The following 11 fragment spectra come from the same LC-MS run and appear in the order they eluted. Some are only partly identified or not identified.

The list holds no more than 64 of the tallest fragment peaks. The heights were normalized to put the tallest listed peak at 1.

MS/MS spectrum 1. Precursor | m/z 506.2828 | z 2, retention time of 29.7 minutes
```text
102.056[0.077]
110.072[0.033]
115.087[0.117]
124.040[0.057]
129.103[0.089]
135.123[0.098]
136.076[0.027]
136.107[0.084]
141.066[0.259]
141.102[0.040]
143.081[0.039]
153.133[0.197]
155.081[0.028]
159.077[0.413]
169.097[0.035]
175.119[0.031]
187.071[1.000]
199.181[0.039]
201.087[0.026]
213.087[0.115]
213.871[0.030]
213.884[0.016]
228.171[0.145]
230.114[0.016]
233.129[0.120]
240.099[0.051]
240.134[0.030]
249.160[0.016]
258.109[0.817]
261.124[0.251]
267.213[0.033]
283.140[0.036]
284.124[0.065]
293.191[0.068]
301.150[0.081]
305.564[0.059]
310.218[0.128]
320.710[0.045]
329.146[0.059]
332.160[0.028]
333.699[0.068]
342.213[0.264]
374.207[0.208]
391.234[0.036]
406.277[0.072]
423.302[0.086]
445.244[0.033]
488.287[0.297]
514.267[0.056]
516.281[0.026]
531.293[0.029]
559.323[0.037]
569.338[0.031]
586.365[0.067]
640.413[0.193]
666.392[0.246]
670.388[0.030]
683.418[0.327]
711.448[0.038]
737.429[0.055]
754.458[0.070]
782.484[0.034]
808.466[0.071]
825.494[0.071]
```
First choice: AEGAPNQGK(+6)K(+6) - probable
Modifications: a heavy SILAC label on K9 and a heavy SILAC label on K10
Formula: C29[13C]12H70N14O15
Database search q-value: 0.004
Source protein: Ribosome-binding protein 1 (Rrbp1, Q99PL5)
Position in protein: 773-782
Marked peaks: b(3) at 258.109, y(6) at 683.418, y(6)^2 at 342.213, y(6)-NH3 at 666.392, y(1) at 153.133, y(1)-H2O at 135.123, y(1)-NH3 at 136.107, a(4) at 301.150, imm. E at 102.056, y(7) at 754.458, y(6)-NH3^2 at 333.699, y(5) at 586.365, b(4) at 329.146, y(7)-NH3 at 737.429, b(3)-H2O at 240.099, internal-APN at 283.140, y(5)-NH3 at 569.338, b(2) at 201.087, a(3) at 230.114

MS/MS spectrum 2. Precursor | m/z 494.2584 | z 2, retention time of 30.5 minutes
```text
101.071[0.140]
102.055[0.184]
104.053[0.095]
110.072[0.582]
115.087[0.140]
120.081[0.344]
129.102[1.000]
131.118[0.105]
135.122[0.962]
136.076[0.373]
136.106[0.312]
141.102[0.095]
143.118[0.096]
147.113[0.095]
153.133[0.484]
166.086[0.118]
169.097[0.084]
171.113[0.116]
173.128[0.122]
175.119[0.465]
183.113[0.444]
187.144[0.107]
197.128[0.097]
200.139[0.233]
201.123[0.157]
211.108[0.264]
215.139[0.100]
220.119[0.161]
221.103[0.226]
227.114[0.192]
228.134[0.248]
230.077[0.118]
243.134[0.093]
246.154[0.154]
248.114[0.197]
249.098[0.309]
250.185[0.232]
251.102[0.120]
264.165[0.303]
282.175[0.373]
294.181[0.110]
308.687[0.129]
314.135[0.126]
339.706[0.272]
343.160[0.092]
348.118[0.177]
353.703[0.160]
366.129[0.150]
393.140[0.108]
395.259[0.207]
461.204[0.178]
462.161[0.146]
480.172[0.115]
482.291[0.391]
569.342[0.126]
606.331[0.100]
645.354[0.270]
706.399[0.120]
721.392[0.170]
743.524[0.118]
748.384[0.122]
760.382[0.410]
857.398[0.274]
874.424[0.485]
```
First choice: LNDYSIEK(+6) - secure
Modifications: a heavy SILAC label on K8
Formula: C37[13C]6H68N10O16
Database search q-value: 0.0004
Source protein: Titin (Ttn, A2ASS6)
Position in protein: 8762-8769
Marked peaks: y(1)-H2O at 135.122, y(7) at 874.424, y(1) at 153.133, y(6) at 760.382, y(4) at 482.291, imm. Y at 136.076, y(2) at 282.175, y(1)-NH3 at 136.106, y(2)-H2O at 264.165, y(7)-NH3 at 857.398, y(5) at 645.354, b(2)-NH3 at 211.108, b(2) at 228.134, a(2) at 200.139, y(3) at 395.259, imm. E at 102.055, internal-DYS-H2O at 348.118, internal-DYS at 366.129, internal-NDYS at 480.172, internal-NDY at 393.140, b(3) at 343.160

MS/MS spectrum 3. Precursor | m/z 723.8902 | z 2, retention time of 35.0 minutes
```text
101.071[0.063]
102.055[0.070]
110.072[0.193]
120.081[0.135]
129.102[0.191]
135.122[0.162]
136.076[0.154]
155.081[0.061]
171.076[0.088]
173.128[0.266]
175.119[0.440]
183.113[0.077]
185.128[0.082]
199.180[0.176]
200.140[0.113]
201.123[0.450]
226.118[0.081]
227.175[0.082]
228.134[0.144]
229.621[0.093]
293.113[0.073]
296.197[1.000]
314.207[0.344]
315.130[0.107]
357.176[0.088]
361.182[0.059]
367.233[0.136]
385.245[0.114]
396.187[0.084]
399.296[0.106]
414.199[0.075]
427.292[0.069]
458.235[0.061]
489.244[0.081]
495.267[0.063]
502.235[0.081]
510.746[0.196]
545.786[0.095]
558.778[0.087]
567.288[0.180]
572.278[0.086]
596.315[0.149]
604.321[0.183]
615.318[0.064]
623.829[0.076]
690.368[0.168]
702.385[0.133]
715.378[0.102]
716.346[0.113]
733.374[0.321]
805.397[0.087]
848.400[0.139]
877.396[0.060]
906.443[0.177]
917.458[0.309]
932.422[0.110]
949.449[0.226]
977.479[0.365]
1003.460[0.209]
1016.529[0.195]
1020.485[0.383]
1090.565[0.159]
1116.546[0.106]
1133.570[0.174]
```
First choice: LSIIATDHTYR(cit)R - probable
Modifications: citrullination on R11
Formula: C63H103N19O20
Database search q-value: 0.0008
Source protein: Collagen alpha-1(VI) chain (Col6a1, Q04857)
Position in protein: 199-210
Marked peaks: b(3)-H2O at 296.197, b(2) at 201.123, y(1) at 175.119, y(8) at 1020.485, b(3) at 314.207, y(5) at 733.374, a(2) at 173.128, y(7) at 949.449, y(8)-NH3 at 1003.460, y(8)^2 at 510.746, imm. H at 110.072, y(9)^2 at 567.288, internal-II-CO at 199.180, y(9) at 1133.570, imm. Y at 136.076, y(4) at 596.315, y(6) at 848.400, internal-SIIA at 385.245, y(5)-NH3 at 716.346, y(7)-NH3 at 932.422, a(4) at 399.296, y(9)-NH3 at 1116.546, parent-NH3^2 at 715.378, y(9)-NH3^2 at 558.778, internal-II at 227.175, internal-IA at 185.128, y(8)-NH3^2 at 502.235, b(2)-H2O at 183.113, y(10)^2 at 623.829, b(4) at 427.292, y(10)-NH3^2 at 615.318, y(3) at 495.267

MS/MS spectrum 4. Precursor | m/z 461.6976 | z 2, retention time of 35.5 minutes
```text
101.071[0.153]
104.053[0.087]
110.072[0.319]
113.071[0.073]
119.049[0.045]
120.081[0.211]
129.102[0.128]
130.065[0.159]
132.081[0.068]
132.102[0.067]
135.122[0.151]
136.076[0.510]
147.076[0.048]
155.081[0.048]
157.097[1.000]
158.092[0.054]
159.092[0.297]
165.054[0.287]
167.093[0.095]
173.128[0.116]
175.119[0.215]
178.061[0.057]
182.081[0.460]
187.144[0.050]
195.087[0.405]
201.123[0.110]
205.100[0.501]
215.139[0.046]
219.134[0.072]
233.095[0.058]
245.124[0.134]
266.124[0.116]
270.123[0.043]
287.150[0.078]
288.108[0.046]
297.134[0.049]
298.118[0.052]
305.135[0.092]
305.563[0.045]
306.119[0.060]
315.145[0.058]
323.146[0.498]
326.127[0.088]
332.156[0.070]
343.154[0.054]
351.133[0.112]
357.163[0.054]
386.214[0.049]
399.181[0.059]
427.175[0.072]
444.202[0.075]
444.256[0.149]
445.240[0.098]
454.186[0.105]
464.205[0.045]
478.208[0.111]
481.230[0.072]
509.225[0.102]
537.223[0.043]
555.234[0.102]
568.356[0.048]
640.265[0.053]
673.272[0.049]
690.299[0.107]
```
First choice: TMGHQWY - outside chance
Marked peaks: imm. Y at 136.076, a(2) at 205.100, internal-GHQ at 323.146, y(1) at 182.081, imm. H at 110.072, imm. W at 159.092, imm. Q at 101.071, y(3)-H2O at 478.208, y(5) at 690.299, internal-MGHQ at 454.186, b(5) at 555.234, internal-GHQW at 509.225, internal-MGH at 326.127, imm. M at 104.053, b(4) at 427.175, a(4) at 399.181, b(2) at 233.095, y(5)-NH3 at 673.272, b(5)-H2O at 537.223

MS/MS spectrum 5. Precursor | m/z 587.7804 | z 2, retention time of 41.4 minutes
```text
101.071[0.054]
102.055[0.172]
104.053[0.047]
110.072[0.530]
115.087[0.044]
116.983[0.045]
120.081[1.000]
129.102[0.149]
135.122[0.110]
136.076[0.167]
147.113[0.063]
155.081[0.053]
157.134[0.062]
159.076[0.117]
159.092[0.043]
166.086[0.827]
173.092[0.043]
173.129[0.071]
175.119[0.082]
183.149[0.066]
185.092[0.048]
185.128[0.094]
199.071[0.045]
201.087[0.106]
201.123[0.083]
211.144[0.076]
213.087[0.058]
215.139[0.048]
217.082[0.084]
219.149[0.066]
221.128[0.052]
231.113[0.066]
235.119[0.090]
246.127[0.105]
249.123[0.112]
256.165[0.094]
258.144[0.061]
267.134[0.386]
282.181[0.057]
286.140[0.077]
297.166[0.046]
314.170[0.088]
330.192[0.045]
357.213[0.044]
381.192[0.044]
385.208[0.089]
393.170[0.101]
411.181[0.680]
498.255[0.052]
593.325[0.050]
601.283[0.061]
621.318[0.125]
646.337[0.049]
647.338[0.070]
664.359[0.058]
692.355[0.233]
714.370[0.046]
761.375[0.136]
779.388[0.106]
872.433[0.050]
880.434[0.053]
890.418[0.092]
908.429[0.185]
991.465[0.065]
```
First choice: C(cam)LHPLASETF - secure
Modifications: carbamidomethylation on C1
Formula: C52H79N13O16S
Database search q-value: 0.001
Source protein: Four and a half LIM domains protein 1 (Fhl1, P97447)
Position in protein: 71-80
Marked peaks: imm. F at 120.081, y(1) at 166.086, b(3) at 411.181, imm. H at 110.072, y(2) at 267.134, b(6) at 692.355, b(8) at 908.429, imm. E at 102.055, b(7)-H2O at 761.375, b(5) at 621.318, internal-AS at 159.076, y(2)-H2O at 249.123, b(7) at 779.388, a(2) at 246.127, b(3)-H2O at 393.170, internal-LA at 185.128, b(8)-H2O at 890.418, internal-HP at 235.119, internal-SE at 217.082, internal-PL at 211.144, internal-PL-CO at 183.149, b(9)-H2O at 991.465, internal-LA-CO at 157.134, a(6) at 664.359, internal-PLA at 282.181, a(8) at 880.434, internal-PLASE at 498.255, a(5) at 593.325, internal-SE-H2O at 199.071, b(7)-H2O^2 at 381.192

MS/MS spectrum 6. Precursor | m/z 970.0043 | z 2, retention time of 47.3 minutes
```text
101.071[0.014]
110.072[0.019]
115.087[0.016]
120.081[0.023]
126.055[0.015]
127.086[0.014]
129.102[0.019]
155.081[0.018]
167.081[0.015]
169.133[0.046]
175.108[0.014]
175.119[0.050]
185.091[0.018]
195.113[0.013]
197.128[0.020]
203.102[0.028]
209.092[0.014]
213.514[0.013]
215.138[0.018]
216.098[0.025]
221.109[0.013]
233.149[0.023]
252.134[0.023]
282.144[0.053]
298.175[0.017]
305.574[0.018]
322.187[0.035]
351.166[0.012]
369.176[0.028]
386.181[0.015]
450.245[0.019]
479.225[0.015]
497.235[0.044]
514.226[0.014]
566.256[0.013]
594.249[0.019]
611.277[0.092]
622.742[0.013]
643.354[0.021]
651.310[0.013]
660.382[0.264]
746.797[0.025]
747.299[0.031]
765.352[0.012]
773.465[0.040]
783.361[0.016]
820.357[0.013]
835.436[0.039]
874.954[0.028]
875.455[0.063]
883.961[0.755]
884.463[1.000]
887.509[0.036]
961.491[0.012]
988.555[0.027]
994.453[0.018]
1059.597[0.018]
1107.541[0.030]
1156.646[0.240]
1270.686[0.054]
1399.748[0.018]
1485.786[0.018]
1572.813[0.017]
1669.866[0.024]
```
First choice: ATPPSSQNPATNIPLQFR - secure
Modifications: none
Formula: C85H135N25O27
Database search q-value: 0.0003
Source protein: Neutrophilic granule protein (Ngp, O08692)
Position in protein: 53-70
Marked peaks: y(16)^2 iso1 at 884.463, y(16)^2 at 883.961, y(5) at 660.382, y(10) at 1156.646, internal-PPSSQN at 611.277, y(16)-NH3^2 at 875.455, y(11) at 1270.686, internal-PPS at 282.144, y(1) at 175.119, internal-PPSSQ at 497.235, y(6) at 773.465, y(15)^2 at 835.436, y(7) at 887.509, y(2) at 322.187, internal-PPSS at 369.176, y(16)-H2O^2 at 874.954, y(8) at 988.555, internal-SQ at 216.098, y(15) at 1669.866, imm. F at 120.081, b(3)-H2O at 252.134, y(5)-NH3 at 643.354, y(3) at 450.245, y(9) at 1059.597, b(2)-H2O at 155.081, internal-PS at 185.091, y(13) at 1485.786, y(14) at 1572.813, b(8) at 783.361, internal-PS-H2O at 167.081, internal-PSSQN at 514.226, imm. Q at 101.071, internal-PP at 195.113, b(7)-H2O at 651.310, parent-NH3^2 at 961.491, b(8)-H2O at 765.352

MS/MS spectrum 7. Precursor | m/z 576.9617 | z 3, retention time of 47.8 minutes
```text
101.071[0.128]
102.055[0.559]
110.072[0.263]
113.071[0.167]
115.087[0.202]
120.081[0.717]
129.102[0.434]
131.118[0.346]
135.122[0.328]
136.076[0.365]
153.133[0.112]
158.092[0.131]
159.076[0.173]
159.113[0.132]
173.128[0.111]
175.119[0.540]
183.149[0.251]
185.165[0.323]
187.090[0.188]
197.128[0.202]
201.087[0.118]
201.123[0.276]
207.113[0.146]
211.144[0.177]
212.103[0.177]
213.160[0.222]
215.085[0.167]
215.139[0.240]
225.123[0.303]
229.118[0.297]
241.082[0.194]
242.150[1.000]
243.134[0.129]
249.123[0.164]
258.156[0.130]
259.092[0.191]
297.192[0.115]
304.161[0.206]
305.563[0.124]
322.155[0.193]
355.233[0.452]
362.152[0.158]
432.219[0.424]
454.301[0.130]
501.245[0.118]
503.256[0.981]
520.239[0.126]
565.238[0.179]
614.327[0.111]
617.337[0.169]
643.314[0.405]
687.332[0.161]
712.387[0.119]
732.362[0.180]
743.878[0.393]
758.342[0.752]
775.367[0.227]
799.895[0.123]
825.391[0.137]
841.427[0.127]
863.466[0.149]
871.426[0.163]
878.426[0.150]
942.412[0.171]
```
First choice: IQLVEEELDR(cit)AQER - probable
Modifications: citrullination on R10
Formula: C72H121N21O28
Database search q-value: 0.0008
Marked peaks: b(2) at 242.150, y(4) at 503.256, y(6)-NH3 at 758.342, imm. E at 102.055, y(1) at 175.119, b(3) at 355.233, y(3) at 432.219, y(5)-NH3 at 643.314, b(2)-NH3 at 225.123, y(6) at 775.367, y(2) at 304.161, y(7)-NH3 at 871.426, y(1)-NH3 at 158.092, b(4) at 454.301, imm. Q at 101.071, b(7) at 841.427, b(6) at 712.387

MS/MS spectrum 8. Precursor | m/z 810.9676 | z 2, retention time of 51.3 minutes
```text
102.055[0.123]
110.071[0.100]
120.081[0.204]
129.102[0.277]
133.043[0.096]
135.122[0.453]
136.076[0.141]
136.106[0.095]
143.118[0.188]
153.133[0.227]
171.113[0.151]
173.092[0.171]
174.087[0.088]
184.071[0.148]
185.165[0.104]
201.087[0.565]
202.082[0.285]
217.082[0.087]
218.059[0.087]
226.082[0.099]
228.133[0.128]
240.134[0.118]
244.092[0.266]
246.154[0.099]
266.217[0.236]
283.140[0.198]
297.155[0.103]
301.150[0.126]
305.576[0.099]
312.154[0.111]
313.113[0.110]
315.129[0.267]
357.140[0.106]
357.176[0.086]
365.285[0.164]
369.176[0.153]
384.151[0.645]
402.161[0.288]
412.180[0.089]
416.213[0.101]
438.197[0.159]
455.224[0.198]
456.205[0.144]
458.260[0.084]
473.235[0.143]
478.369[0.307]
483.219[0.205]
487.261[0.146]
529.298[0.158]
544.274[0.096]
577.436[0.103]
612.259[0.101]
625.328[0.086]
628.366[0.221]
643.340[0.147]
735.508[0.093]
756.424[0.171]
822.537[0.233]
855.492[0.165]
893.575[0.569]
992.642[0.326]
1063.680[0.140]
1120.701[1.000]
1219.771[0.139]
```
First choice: AENSVGAVASSAVLVIK(+6) - secure
Modifications: a heavy SILAC label on K17
Formula: C64[13C]6H123N19O24
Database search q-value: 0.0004
Source protein: Titin (Ttn, A2ASS6)
Position in protein: 7982-7998
Marked peaks: y(12) at 1120.701, b(4)-H2O at 384.151, y(9) at 893.575, b(2) at 201.087, y(1)-H2O at 135.122, y(10) at 992.642, y(4) at 478.369, b(4) at 402.161, internal-NS at 202.082, b(3) at 315.129, internal-EN at 244.092, y(2) at 266.217, y(8) at 822.537, y(1) at 153.133, b(5)-H2O at 483.219, internal-NSV-H2O at 283.140, internal-AV-CO at 143.118, a(2) at 173.092, y(3) at 365.285, internal-AV at 171.113, internal-NS-H2O at 184.071, y(11) at 1063.680, y(13) at 1219.771, internal-VGA at 228.133, internal-NSV at 301.150, imm. E at 102.055, y(5) at 577.436, b(7)-NH3 at 612.259, internal-EN-H2O at 226.082, y(1)-NH3 at 136.106, y(7) at 735.508, internal-NS-CO at 174.087

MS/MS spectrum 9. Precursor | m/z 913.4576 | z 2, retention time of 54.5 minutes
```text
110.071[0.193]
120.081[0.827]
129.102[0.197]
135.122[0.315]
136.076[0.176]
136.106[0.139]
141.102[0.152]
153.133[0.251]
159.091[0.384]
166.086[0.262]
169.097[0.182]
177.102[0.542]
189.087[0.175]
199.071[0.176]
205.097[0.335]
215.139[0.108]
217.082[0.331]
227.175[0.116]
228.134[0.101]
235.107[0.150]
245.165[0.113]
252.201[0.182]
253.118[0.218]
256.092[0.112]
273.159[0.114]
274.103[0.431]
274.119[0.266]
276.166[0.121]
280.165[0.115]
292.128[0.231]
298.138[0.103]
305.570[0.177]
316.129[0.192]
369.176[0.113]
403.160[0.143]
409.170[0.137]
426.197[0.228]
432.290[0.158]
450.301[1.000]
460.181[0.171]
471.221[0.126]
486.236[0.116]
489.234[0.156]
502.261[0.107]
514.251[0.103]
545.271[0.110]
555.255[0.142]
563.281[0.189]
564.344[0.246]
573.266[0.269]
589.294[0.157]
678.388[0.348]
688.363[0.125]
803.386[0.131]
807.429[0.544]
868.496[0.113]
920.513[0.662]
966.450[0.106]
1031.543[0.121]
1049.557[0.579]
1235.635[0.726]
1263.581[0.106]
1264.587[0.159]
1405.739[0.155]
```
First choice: GFSEGLWEIENNPTVK(+6) - secure
Modifications: a heavy SILAC label on K16
Formula: C76[13C]6H122N20O27
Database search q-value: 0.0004
Source protein: Hepatoma-derived growth factor (Hdgf, P51859)
Position in protein: 81-96
Marked peaks: y(4) at 450.301, imm. F at 120.081, y(10) at 1235.635, y(8) at 920.513, y(9) at 1049.557, y(7) at 807.429, a(2) at 177.102, internal-SEG at 274.103, imm. W at 159.091, y(6) at 678.388, b(2) at 205.097, internal-SE at 217.082, y(1)-H2O at 135.122, b(6)-H2O at 573.266, b(3)-H2O at 274.119, y(1) at 153.133, y(5) at 564.344, b(3) at 292.128, internal-WE at 316.129, y(2) at 252.201, internal-SE-H2O at 199.071, internal-SE-CO at 189.087, b(5)-H2O at 460.181, y(4)-H2O at 432.290, y(12) at 1405.739, internal-FS at 235.107, b(4)-H2O at 403.160, y(1)-NH3 at 136.106, internal-IENN at 471.221, y(9)-H2O at 1031.543, internal-EGLW at 486.236, internal-SEG-H2O at 256.092

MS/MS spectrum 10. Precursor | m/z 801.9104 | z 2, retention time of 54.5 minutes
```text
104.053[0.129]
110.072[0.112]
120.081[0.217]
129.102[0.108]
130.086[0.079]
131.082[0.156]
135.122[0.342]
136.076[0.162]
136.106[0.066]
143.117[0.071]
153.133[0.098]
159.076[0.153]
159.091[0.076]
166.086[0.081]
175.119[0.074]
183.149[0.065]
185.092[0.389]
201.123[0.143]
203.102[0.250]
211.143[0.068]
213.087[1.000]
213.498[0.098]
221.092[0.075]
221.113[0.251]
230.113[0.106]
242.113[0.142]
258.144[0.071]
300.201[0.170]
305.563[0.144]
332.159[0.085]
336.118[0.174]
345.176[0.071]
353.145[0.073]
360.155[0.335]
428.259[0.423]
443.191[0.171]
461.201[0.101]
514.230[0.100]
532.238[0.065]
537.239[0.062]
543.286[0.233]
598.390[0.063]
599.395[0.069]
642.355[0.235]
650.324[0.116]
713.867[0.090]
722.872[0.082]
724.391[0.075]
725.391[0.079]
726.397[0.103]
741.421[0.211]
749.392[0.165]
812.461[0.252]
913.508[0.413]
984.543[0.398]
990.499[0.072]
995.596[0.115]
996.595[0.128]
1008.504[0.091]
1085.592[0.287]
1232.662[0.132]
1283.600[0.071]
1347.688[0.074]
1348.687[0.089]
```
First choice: SAPDFTATAVVDGAFK(+6) - secure
Modifications: a heavy SILAC label on K16
Formula: C66[13C]6H109N17O24
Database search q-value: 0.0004
Source protein: Peroxiredoxin-2 (Prdx2, Q61171)
Position in protein: 11-26
Marked peaks: y(4) at 428.259, y(9) at 913.508, y(10) at 984.543, y(1)-H2O at 135.122, internal-PDF at 360.155, y(11) at 1085.592, y(8) at 812.461, y(6) at 642.355, y(5) at 543.286, imm. F at 120.081, y(7) at 741.421, y(2) at 300.201, y(15)-H2O^2 at 749.392, a(2) at 131.082, b(2) at 159.076, y(12) at 1232.662, internal-PDFT at 461.201, y(1) at 153.133, y(14)-H2O^2 at 713.867, y(13) iso1 at 1348.687, y(14)^2 at 722.872, y(7)-NH3 at 724.391, y(13) at 1347.688, b(4)-H2O at 353.145, internal-TATA at 345.176, y(1)-NH3 at 136.106, internal-PDFTA at 532.238

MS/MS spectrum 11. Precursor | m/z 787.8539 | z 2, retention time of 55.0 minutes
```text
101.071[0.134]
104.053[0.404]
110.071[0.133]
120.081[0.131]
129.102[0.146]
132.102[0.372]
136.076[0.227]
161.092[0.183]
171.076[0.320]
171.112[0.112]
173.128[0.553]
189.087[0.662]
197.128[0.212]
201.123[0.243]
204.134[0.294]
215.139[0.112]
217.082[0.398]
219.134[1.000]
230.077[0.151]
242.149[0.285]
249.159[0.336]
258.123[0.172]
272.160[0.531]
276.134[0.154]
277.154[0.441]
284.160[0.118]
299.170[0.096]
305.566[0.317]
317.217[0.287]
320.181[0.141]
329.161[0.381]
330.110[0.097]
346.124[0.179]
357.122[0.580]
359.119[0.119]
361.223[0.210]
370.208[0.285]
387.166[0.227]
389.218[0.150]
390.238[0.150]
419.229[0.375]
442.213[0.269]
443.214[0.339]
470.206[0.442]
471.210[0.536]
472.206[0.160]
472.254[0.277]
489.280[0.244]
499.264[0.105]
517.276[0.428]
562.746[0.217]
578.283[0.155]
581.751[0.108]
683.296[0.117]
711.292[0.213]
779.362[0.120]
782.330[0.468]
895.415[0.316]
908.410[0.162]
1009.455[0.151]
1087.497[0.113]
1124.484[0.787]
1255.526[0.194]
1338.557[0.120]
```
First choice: SEELDHALNDMTSI - secure
Modifications: none
Formula: C64H103N17O27S
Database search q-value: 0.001
Source protein: Tropomyosin alpha-1 chain (Tpm1, P58771)
Position in protein: 271-284
Marked peaks: y(2) at 219.134, b(10) at 1124.484, a(2) at 189.087, b(7) at 782.330, imm. M at 104.053, b(2) at 217.082, y(1) at 132.102, b(8) at 895.415, y(2)-H2O at 201.123, b(10)^2 at 562.746, b(6) at 711.292, b(11) at 1255.526, b(3) at 346.124, b(9) at 1009.455, y(3) at 320.181, imm. H at 110.071, b(12)-H2O at 1338.557, a(6) at 683.296, internal-ALN at 299.170

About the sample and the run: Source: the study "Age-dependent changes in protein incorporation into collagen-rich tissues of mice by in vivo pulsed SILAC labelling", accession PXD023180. The biological material was derived from Mus musculus. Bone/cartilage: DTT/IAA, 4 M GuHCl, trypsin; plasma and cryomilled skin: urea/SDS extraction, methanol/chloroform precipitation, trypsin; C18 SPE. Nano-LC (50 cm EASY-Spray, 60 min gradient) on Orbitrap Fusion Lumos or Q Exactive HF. Recorded for this sample: treatment: pulsed SILAC heavy lysine diet. The protease here was trypsin. Fragmentation = HCD.